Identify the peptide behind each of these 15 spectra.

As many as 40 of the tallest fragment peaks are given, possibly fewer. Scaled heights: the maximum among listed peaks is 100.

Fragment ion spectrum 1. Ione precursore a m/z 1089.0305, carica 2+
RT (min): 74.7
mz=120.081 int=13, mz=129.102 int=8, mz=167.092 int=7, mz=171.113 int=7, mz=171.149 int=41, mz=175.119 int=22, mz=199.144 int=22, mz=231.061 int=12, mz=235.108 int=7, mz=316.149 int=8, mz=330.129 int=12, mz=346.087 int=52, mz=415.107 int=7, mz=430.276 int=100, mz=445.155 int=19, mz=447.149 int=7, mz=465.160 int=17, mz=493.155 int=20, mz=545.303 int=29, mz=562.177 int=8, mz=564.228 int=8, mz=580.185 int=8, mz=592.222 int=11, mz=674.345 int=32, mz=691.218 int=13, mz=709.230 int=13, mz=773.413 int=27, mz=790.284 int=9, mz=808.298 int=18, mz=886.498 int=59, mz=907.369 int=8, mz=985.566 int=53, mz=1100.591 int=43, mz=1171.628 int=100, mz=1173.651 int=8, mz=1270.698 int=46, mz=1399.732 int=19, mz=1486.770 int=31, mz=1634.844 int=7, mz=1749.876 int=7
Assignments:
| m/z | ion |
|---|---|
| 1171.628 | y11+ |
| 430.276 | y4+ |
| 886.498 | y8+ |
| 985.566 | y9+ |
| 346.087 | int(N[+0.9840]DD) |
| 1270.698 | y12+ |
| 1100.591 | y10+ |
| 171.149 | a2+ |
| 674.345 | y6+ |
| 1486.770 | y14+ |
| 545.303 | y5+ |
| 773.413 | y7+ |
| 199.144 | b2+ |
| 175.119 | y1+ |
| 493.155 | int(N[+0.9840]DDF) |
| 445.155 | int(VN[+0.9840]DD) |
| 1399.732 | y13+ |
| 465.160 | int(DDFS) |
| 120.081 | Imm-F |
| 330.129 | int(VN[+0.9840]D) |
| 231.061 | int(N[+0.9840]D) |
| 316.149 | int(SEV) |
| 907.369 | b8+ |
| 171.113 | int(VA) |
| 235.108 | int(FS) |
Rank 1: VVN[+0.9840]DDFSEVADVLVEDGVVR
Estimated probability: 0.99
Modifications: deamidation on N3
Molecular formula: C94H149N23O36
From protein: Dihydropyrimidinase (DPYS, Q14117)
Protein's organism: Homo sapiens

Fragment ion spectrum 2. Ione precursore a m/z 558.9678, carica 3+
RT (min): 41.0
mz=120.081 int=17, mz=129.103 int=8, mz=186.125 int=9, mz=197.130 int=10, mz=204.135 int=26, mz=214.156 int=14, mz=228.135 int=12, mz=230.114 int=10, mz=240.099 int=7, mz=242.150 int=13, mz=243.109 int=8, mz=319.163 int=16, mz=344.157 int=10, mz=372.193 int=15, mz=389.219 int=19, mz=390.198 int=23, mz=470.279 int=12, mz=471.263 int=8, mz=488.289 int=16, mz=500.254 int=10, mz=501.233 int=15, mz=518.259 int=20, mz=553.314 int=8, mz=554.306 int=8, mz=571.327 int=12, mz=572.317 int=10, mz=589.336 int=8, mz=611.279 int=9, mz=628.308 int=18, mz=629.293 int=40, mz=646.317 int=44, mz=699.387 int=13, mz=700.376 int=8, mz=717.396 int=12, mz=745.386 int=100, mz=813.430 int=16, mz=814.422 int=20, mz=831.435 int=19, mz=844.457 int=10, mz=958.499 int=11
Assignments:
| m/z | ion |
|---|---|
| 745.386 | y7+ |
| 646.317 | y6+ |
| 629.293 | y6-NH3+ |
| 204.135 | y2+ |
| 390.198 | y4+ |
| 518.259 | y5+ |
| 831.435 | b7+ |
| 389.219 | b3+ |
| 120.081 | Imm-F |
| 813.430 | b7-H2O+ |
| 319.163 | y3+ |
| 488.289 | b4+ |
| 501.233 | y5-NH3+ |
| 372.193 | b3-NH3+ |
| 214.156 | a2+ |
| 242.150 | b2+ |
| 699.387 | b6-H2O+ |
| 717.396 | b6+ |
| 470.279 | b4-H2O+ |
| 571.327 | b5-H2O+ |
| 228.135 | int(VQ) |
| 958.499 | y9+ |
| 344.157 | int(TQN) |
| 844.457 | y8+ |
| 230.114 | int(TQ) |
| 186.125 | y2-H2O+ |
| 471.263 | b4-NH3+ |
| 589.336 | b5+ |
| 129.103 | y1-H2O+ |
| 243.109 | int(QN) |
Rank 1: QLFVTQNVVQQAN[+0.9840]GK
Estimated probability: 0.99
Modifications: deamidation on N13
Molecular formula: C73H119N21O24
From protein: Cell division cycle protein 20 homolog B (CDC20B, Q86Y33)
Protein's organism: Homo sapiens

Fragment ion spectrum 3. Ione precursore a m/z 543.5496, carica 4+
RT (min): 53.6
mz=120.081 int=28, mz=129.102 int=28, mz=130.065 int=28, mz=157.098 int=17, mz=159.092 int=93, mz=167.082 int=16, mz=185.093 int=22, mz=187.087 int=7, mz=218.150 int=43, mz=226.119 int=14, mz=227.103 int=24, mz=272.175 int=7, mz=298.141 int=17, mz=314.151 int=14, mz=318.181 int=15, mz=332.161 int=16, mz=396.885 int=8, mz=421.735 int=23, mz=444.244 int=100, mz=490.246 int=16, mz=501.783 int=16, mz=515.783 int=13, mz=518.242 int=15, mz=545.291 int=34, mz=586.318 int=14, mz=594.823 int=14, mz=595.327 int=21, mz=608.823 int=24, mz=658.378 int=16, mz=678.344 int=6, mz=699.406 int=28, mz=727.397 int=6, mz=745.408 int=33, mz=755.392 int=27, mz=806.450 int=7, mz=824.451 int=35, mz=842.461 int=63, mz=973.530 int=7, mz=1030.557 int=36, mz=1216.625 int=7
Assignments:
| m/z | ion |
|---|---|
| 444.244 | y4+ |
| 159.092 | Imm-W |
| 842.461 | y8+ |
| 218.150 | y2+ |
| 1030.557 | b9+ |
| 824.451 | y8-H2O+ |
| 545.291 | y5+ |
| 745.408 | y7+ |
| 129.102 | y1-H2O+ |
| 120.081 | Imm-F |
| 699.406 | b6+ |
| 608.823 | b10++ |
| 227.103 | b2-NH3+ |
| 421.735 | y8++ |
| 185.093 | int(PS) |
| 157.098 | int(PS-CO) |
| 298.141 | int(PEA) |
| 658.378 | y6+ |
| 332.161 | int(PSF) |
| 167.082 | int(PS-H2O) |
| 518.242 | int(PSFW) |
| 314.151 | int(PSF-H2O) |
| 586.318 | b5+ |
| 226.119 | b2-H2O+ |
| 515.783 | b9++ |
| 1216.625 | b10+ |
| 727.397 | y7-H2O+ |
Rank 1: DKDKVLPSFWIPSLTPEAK
Estimated probability: 0.99
Modifications: none
Molecular formula: C102H159N23O29
From protein: Nitric oxide synthase-interacting protein (NOSIP, Q9Y314)
Protein's organism: Homo sapiens

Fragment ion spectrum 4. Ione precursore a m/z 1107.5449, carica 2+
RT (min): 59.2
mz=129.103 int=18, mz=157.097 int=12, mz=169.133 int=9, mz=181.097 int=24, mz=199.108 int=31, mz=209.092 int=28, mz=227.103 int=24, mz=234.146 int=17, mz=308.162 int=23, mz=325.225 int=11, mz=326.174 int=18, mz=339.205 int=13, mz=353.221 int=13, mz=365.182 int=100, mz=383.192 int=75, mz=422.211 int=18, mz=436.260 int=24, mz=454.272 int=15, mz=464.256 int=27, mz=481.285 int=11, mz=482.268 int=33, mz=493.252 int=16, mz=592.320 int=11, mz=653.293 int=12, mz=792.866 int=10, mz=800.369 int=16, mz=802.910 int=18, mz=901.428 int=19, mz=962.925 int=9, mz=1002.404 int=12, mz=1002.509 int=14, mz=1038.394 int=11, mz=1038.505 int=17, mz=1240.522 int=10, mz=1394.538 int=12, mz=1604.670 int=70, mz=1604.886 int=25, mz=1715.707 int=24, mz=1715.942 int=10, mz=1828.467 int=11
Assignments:
| m/z | ion |
|---|---|
| 365.182 | y3+ |
| 383.192 | b4+ |
| 482.268 | b5+ |
| 199.108 | a2+ |
| 209.092 | b2-H2O+ |
| 464.256 | b5-H2O+ |
| 227.103 | b2+ |
| 308.162 | b3-H2O+ |
| 326.174 | b3+ |
| 129.103 | y1-H2O+ |
| 422.211 | y4+ |
| 234.146 | y2+ |
| 493.252 | y5+ |
| 454.272 | a5+ |
| 339.205 | int(QPI) |
| 353.221 | int(PVGV) |
| 157.097 | int(VG) |
| 592.320 | b6-H2O+ |
Rank 1: [+42.0106]-SPVGVQPILNEHTFC[+57.0215]AGMSK
Estimated probability: 0.90
Modifications: acetylation on the N-terminus and carbamidomethylation on C15
Molecular formula: C96H152N26O30S2
From protein: Haptoglobin (HP, P00738)
Protein's organism: Homo sapiens

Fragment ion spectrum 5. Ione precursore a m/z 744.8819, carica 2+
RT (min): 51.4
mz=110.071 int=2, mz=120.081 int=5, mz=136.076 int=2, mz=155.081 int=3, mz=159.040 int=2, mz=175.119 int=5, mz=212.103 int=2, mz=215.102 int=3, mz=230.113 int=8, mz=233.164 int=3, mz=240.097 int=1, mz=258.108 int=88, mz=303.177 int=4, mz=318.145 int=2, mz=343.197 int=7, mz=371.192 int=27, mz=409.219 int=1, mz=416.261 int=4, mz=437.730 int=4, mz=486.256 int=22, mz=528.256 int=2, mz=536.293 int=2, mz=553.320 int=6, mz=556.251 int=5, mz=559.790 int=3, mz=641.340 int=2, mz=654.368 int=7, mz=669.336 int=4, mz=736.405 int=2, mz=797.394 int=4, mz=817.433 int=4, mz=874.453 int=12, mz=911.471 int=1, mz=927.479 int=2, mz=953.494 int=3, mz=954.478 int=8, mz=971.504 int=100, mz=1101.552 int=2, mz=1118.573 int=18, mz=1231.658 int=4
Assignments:
| m/z | ion |
|---|---|
| 971.504 | y8+ |
| 258.108 | b2+ |
| 371.192 | b3+ |
| 486.256 | y8++ |
| 1118.573 | y9+ |
| 874.453 | y7+ |
| 230.113 | a2+ |
| 954.478 | y8-NH3+ |
| 654.368 | y5+ |
| 343.197 | a3+ |
| 553.320 | y4+ |
| 120.081 | Imm-F |
| 175.119 | y1+ |
| 556.251 | int(PGYTH) |
| 817.433 | y6+ |
| 669.336 | int(PGYTHL) |
| 1231.658 | y10+ |
| 416.261 | y3+ |
| 437.730 | y7++ |
| 303.177 | y2+ |
| 155.081 | int(PG) |
| 559.790 | y9++ |
| 953.494 | y8-H2O+ |
| 318.145 | int(PGY) |
| 110.071 | Imm-H |
| 528.256 | b9-H2O++ |
| 159.040 | b1+ |
| 136.076 | Imm-Y |
| 536.293 | y4-NH3+ |
| 1101.552 | y9-NH3+ |
| 409.219 | y6++ |
| 240.097 | b2-H2O+ |
Rank 1: [+43.0058]-DVLFPGYTHLQR
Estimated probability: 0.99
Modifications: carbamylation on the N-terminus
Molecular formula: C68H101N19O19
From protein: Argininosuccinate lyase (ASL, P04424)
Protein's organism: Homo sapiens

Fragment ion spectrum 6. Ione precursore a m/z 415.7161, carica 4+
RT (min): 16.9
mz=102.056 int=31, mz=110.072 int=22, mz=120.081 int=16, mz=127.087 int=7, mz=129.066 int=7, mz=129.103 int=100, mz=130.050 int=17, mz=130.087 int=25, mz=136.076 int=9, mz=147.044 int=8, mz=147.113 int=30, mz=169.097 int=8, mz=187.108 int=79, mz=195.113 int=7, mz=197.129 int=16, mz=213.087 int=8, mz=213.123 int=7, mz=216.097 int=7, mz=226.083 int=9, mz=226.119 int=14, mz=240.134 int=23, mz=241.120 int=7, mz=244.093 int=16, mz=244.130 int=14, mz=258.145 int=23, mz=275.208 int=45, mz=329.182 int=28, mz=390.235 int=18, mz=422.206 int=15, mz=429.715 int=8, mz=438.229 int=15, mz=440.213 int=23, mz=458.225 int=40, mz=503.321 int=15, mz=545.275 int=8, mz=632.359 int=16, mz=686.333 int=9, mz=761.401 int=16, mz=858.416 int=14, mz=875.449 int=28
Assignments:
| m/z | ion |
|---|---|
| 129.103 | y1-H2O+ |
| 187.108 | y3-NH3++ |
| 275.208 | y2+ |
| 458.225 | b4+ |
| 102.056 | Imm-E |
| 147.113 | y1+ |
| 329.182 | b3+ |
| 875.449 | y7+ |
| 130.087 | y1-NH3+ |
| 240.134 | b2-H2O+ |
| 440.213 | b4-H2O+ |
| 258.145 | b2+ |
| 390.235 | y3+ |
| 632.359 | y5+ |
| 761.401 | y6+ |
| 244.093 | int(NE) |
| 438.229 | y7++ |
| 503.321 | y4+ |
| 244.130 | int(DK) |
| 858.416 | y7-NH3+ |
| 686.333 | b6+ |
| 226.083 | int(NE-H2O) |
| 429.715 | y7-NH3++ |
| 545.275 | y9++ |
| 216.097 | int(NE-CO) |
| 241.120 | b2-NH3+ |
Rank 1: KEAELDVNEELDKK
Estimated probability: 0.99
Modifications: none
Molecular formula: C70H118N18O28
From protein: Platelet-activating factor acetylhydrolase IB subunit beta (PAFAH1B1, P43034)
Protein's organism: Homo sapiens

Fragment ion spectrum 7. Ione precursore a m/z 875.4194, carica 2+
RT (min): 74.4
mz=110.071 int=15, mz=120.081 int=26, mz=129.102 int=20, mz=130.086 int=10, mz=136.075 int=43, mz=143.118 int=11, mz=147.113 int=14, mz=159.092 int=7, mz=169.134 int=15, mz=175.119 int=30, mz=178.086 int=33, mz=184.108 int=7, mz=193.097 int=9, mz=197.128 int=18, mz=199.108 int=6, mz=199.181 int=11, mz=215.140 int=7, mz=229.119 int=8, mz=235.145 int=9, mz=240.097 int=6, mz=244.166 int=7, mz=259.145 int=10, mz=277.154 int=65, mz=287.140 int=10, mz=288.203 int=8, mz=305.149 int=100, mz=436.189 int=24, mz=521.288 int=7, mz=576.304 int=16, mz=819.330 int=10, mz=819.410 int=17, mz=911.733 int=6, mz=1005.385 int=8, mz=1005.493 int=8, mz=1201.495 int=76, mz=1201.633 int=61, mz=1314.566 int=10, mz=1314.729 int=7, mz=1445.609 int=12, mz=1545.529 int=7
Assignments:
| m/z | ion |
|---|---|
| 305.149 | b2+ |
| 277.154 | a2+ |
| 136.075 | Imm-Y |
| 178.086 | a1+ |
| 175.119 | y1+ |
| 436.189 | b3+ |
| 197.128 | int(PV) |
| 169.134 | int(PV-CO) |
| 1445.609 | b12-NH3+ |
| 287.140 | b2-H2O+ |
| 288.203 | y2+ |
Rank 1: [+42.0106]-YVMLPVADQDQC[+57.0215]IR
Estimated probability: 0.90
Modifications: acetylation on the N-terminus and carbamidomethylation on C12
Molecular formula: C75H120N20O24S2
From protein: Haptoglobin (HP, P00738)
Protein's organism: Homo sapiens

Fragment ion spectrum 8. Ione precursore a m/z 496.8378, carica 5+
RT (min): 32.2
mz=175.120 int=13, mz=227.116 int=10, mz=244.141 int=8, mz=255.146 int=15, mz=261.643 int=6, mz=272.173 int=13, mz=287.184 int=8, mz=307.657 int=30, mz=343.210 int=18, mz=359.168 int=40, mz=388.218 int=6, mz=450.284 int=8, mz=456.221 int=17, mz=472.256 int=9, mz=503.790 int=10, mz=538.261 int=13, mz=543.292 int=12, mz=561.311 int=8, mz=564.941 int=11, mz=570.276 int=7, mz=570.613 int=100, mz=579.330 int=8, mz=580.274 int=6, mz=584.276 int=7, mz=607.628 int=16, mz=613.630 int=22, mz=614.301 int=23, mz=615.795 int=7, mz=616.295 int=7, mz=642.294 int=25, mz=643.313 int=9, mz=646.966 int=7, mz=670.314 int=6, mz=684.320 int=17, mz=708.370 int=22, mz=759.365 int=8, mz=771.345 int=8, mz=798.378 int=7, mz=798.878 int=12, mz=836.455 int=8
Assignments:
| m/z | ion |
|---|---|
| 570.613 | y15+++ |
| 359.168 | b3+ |
| 642.294 | b5+ |
| 613.630 | y16+++ |
| 343.210 | y3+ |
| 456.221 | b4+ |
| 255.146 | y2-NH3+ |
| 538.261 | y14+++ |
| 175.120 | y1+ |
| 272.173 | y2+ |
| 543.292 | y5+ |
| 227.116 | b2-NH3+ |
| 472.256 | y4+ |
| 771.345 | b6+ |
| 244.141 | b2+ |
| 759.365 | y7+ |
| 798.378 | y20+++ |
| 616.295 | y11++ 13C |
| 615.795 | y11++ |
| 670.314 | b17+++ |
Rank 1: SRDPWEPPREGREESEAEAPR
Estimated probability: 0.99
Modifications: none
Molecular formula: C103H158N34O38
From protein: Nestin (NES, P48681)
Protein's organism: Homo sapiens

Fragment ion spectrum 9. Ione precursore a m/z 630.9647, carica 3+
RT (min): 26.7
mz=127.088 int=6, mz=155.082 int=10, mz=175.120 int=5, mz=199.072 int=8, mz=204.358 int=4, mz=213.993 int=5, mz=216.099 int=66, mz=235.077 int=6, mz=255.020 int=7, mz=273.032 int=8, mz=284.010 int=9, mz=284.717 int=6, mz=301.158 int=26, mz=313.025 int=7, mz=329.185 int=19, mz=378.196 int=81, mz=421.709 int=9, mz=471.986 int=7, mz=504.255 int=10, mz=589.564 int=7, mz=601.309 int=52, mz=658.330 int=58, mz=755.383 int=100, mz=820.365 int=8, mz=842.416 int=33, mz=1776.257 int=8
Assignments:
| m/z | ion |
|---|---|
| 755.383 | y8+ |
| 378.196 | y8++ |
| 216.099 | b2+ |
| 658.330 | y7+ |
| 601.309 | y6+ |
| 842.416 | y9+ |
| 301.158 | y6++ |
| 329.185 | b3+ |
| 504.255 | y5+ |
| 155.082 | int(PG) |
| 421.709 | y9++ |
| 199.072 | b2-NH3+ |
| 127.088 | int(PG-CO) |
| 235.077 | int(SM[+15.9949]) |
| 175.120 | y1+ |
Rank 1: SQLQSM[+15.9949]QTESPGPSGNAR
Estimated probability: 0.90
Modifications: oxidation on M6
Molecular formula: C74H123N25O31S
From protein: Transmembrane protein 139 (TMEM139, Q8IV31)
Protein's organism: Homo sapiens

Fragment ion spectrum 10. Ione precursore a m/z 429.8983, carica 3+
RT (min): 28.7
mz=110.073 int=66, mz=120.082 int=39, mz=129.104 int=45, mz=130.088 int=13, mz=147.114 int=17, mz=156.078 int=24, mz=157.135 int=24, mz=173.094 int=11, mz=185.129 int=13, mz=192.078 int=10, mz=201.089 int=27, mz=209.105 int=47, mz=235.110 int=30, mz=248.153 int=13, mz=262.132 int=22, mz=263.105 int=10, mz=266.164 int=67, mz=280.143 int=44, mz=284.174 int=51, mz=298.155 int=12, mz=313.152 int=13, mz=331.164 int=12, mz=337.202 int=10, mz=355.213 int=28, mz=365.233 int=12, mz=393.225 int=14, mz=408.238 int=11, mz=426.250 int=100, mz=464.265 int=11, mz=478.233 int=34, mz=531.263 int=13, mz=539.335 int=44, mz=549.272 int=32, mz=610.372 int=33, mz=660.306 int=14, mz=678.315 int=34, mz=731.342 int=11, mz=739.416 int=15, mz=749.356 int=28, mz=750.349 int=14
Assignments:
| m/z | ion |
|---|---|
| 426.250 | y4+ |
| 266.164 | y2-H2O+ |
| 110.073 | Imm-H |
| 284.174 | y2+ |
| 209.105 | int(AH) |
| 129.104 | y1-H2O+ |
| 280.143 | int(AAH) |
| 539.335 | y5+ |
| 120.082 | Imm-F |
| 678.315 | b6+ |
| 478.233 | b4+ |
| 610.372 | y6+ |
| 549.272 | b5+ |
| 235.110 | int(N[+0.9840]F-CO) |
| 355.213 | y3+ |
| 749.356 | b7+ |
| 201.089 | int(AE) |
| 157.135 | int(AL-CO) |
| 147.114 | y1+ |
| 739.416 | y7+ |
| 393.225 | int(LAAH) |
| 660.306 | b6-H2O+ |
| 185.129 | int(AL) |
| 531.263 | b5-H2O+ |
| 313.152 | b3-H2O+ |
| 130.088 | y1-NH3+ |
| 331.164 | b3+ |
| 173.094 | int(AE-CO) |
| 731.342 | b7-H2O+ |
| 408.238 | y4-H2O+ |
| 337.202 | y3-H2O+ |
| 263.105 | int(N[+0.9840]F) |
Rank 1: KSN[+0.9840]FAEALAAHK
Estimated probability: 0.99
Modifications: deamidation on N3
Molecular formula: C57H90N16O18
From protein: Protein disulfide-isomerase (P4HB, P07237)
Protein's organism: Homo sapiens

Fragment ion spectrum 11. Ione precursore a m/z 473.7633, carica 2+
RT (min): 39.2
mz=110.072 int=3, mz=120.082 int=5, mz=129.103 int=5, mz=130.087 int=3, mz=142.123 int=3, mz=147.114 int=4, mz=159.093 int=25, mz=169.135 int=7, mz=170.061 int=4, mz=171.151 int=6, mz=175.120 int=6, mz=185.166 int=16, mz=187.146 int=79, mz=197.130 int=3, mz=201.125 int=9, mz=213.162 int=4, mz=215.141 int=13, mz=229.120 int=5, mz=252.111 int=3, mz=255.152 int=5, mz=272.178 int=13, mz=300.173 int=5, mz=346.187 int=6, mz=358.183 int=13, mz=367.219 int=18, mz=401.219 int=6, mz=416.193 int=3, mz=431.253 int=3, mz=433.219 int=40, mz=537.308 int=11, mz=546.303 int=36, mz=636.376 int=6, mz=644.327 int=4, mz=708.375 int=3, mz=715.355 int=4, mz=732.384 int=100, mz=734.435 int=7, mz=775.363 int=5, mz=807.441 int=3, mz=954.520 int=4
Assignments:
| m/z | ion |
|---|---|
| 732.384 | y6+ |
| 187.146 | a2+ |
| 433.219 | y4+ |
| 546.303 | y5+ |
| 159.093 | Imm-W |
| 215.141 | b2+ |
| 272.178 | int(IW-CO) |
| 358.183 | y6-NH3++ |
| 201.125 | int(LS) |
| 175.120 | y1+ |
| 401.219 | b3+ |
| 346.187 | y3+ |
| 300.173 | int(IW) |
| 715.355 | y6-NH3+ |
| 416.193 | y4-NH3+ |
| 197.130 | b2-H2O+ |
Rank 1: TIWLSGNR
Estimated probability: 0.99
Modifications: none
Molecular formula: C42H67N13O12
From protein: Leucine-rich repeat-containing protein 10 (LRRC10, Q5BKY1)
Protein's organism: Homo sapiens

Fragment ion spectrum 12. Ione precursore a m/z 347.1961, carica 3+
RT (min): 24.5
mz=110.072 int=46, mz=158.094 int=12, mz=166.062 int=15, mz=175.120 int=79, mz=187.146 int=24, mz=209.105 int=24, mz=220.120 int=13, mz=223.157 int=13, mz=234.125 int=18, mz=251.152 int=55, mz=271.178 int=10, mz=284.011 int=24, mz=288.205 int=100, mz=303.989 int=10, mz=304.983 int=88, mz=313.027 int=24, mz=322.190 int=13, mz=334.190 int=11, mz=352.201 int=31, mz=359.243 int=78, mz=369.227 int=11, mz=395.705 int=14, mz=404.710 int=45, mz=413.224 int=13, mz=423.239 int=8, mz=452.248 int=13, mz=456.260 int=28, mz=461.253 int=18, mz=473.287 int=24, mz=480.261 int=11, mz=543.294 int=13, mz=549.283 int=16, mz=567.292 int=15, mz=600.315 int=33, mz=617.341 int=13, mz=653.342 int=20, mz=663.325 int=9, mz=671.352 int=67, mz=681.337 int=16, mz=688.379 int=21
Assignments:
| m/z | ion |
|---|---|
| 288.205 | y2+ |
| 175.120 | y1+ |
| 359.243 | y3+ |
| 671.352 | y7-NH3+ |
| 251.152 | int(LH) |
| 110.072 | Imm-H |
| 404.710 | y8-NH3++ |
| 600.315 | y6-NH3+ |
| 352.201 | b3+ |
| 456.260 | y4-NH3+ |
| 187.146 | a2+ |
| 473.287 | y4+ |
| 209.105 | int(HA) |
| 688.379 | y7+ |
| 653.342 | a7+ |
| 461.253 | y9-NH3++ |
| 681.337 | b7+ |
| 549.283 | b6-H2O+ |
| 567.292 | b6+ |
| 543.294 | y5-NH3+ |
| 413.224 | y8++ |
| 322.190 | int(LHA) |
| 223.157 | int(LH-CO) |
| 617.341 | y6+ |
| 158.094 | y1-NH3+ |
| 334.190 | b3-H2O+ |
| 480.261 | b5+ |
| 271.178 | y2-NH3+ |
| 663.325 | b7-H2O+ |
| 423.239 | b4+ |
Rank 1: TLHAGSNALR
Estimated probability: 0.99
Modifications: none
Molecular formula: C43H74N16O14
From protein: Leucine-rich repeat-containing protein 10 (LRRC10, Q5BKY1)
Protein's organism: Homo sapiens

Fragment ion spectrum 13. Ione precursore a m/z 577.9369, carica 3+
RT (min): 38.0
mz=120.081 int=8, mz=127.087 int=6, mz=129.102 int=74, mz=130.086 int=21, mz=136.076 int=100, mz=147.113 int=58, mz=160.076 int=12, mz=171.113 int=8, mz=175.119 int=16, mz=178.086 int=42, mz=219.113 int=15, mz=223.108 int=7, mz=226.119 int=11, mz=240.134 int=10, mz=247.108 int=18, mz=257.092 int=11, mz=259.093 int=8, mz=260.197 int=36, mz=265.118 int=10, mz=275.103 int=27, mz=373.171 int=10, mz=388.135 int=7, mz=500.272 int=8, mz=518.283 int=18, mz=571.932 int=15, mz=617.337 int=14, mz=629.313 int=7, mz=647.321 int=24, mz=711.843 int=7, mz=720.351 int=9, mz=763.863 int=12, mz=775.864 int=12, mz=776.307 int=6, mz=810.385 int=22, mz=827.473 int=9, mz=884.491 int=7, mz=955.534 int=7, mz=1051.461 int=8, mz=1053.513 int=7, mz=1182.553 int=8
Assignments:
| m/z | ion |
|---|---|
| 136.076 | Imm-Y |
| 129.102 | y1-H2O+ |
| 147.113 | y1+ |
| 178.086 | a1+ |
| 260.197 | y2+ |
| 275.103 | b2-H2O+ |
| 647.321 | y5+ |
| 810.385 | y6+ |
| 130.086 | y1-NH3+ |
| 518.283 | y4+ |
| 571.932 | p-H2O+++ |
| 763.863 | y12++ |
| 373.171 | int(KED) |
| 265.118 | a2+ |
| 720.351 | y11++ |
| 500.272 | y4-H2O+ |
| 1182.553 | y9+ |
| 259.093 | int(EE) |
| 711.843 | y11-NH3++ |
| 388.135 | int(EEE) |
| 1053.513 | y8+ |
| 629.313 | y5-H2O+ |
| 776.307 | b6-H2O+ |
Rank 1: [+42.0106]-YSEKEDKYEEEIK
Estimated probability: 0.99
Modifications: acetylation on the N-terminus
Molecular formula: C76H114N16O30
From protein: Tropomyosin alpha-4 chain (TPM4, P67936)
Protein's organism: Homo sapiens

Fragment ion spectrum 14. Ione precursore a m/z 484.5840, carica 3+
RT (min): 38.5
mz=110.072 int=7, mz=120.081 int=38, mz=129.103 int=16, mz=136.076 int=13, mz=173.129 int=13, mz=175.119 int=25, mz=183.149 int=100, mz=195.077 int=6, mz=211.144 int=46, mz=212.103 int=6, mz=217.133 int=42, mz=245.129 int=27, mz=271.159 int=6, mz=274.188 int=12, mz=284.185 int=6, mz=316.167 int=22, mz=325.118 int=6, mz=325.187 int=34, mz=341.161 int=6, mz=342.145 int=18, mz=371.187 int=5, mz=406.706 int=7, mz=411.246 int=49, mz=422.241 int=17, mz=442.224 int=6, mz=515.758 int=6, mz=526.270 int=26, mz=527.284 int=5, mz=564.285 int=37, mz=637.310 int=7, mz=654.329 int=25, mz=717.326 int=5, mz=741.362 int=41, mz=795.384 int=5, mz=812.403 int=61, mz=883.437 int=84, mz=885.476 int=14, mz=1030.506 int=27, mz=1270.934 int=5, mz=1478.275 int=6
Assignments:
| m/z | ion |
|---|---|
| 883.437 | y8+ |
| 812.403 | y7+ |
| 411.246 | y3+ |
| 741.362 | y6+ |
| 526.270 | y4+ |
| 654.329 | y5+ |
| 175.119 | y1+ |
| 274.188 | y2+ |
| 637.310 | y5-NH3+ |
| 406.706 | y7++ |
| 110.072 | Imm-H |
| 442.224 | y8++ |
| 795.384 | y7-NH3+ |
| 371.187 | y6++ |
Rank 1: [+42.0106]-ELQRAASQDHVR
Estimated probability: 0.99
Modifications: acetylation on the N-terminus
Molecular formula: C59H98N22O21
From protein: Nitric oxide synthase-interacting protein (NOSIP, Q9Y314)
Protein's organism: Homo sapiens

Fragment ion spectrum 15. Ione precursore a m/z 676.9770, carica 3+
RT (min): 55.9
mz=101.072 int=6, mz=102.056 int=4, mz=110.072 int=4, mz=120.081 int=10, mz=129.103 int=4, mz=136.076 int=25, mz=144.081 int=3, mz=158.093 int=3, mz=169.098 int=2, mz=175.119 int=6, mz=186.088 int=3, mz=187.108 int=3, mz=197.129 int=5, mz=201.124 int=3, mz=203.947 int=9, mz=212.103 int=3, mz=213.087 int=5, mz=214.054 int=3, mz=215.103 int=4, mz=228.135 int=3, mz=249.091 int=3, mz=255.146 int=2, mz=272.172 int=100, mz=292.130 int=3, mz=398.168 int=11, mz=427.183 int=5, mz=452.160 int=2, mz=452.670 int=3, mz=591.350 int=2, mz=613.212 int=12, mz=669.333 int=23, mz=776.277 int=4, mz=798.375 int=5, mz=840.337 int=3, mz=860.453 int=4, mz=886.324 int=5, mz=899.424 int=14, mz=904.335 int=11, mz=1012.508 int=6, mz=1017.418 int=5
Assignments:
| m/z | ion |
|---|---|
| 272.172 | y2+ |
| 136.076 | Imm-Y |
| 669.333 | y6+ |
| 899.424 | y8+ |
| 613.212 | b5+ |
| 904.335 | b7+ |
| 398.168 | int(PNAD) |
| 120.081 | Imm-F |
| 175.119 | y1+ |
| 1012.508 | y9+ |
| 101.072 | Imm-Q |
| 1017.418 | b8+ |
| 213.087 | int(DP) |
| 886.324 | b7-H2O+ |
| 798.375 | y7+ |
| 102.056 | Imm-E |
| 776.277 | b6+ |
| 292.130 | int(YQ) |
| 249.091 | b2+ |
| 158.093 | y1-NH3+ |
| 212.103 | int(PN) |
| 186.088 | int(NA) |
| 840.337 | b7-CH4SO+ |
| 255.146 | y2-NH3+ |
| 452.160 | int(C[+57.0215]YQ) |
Rank 1: TM[+15.9949]GFC[+57.0215]YQILTEPNADPR
Estimated probability: 0.99
Modifications: oxidation on M2 and carbamidomethylation on C5
Molecular formula: C87H133N23O29S2
From protein: Importin-7 (IPO7, O95373)
Protein's organism: Homo sapiens

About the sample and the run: Organism of origin: Homo sapiens. The digest was prepared with trypsin. The fragmentation method was HCD.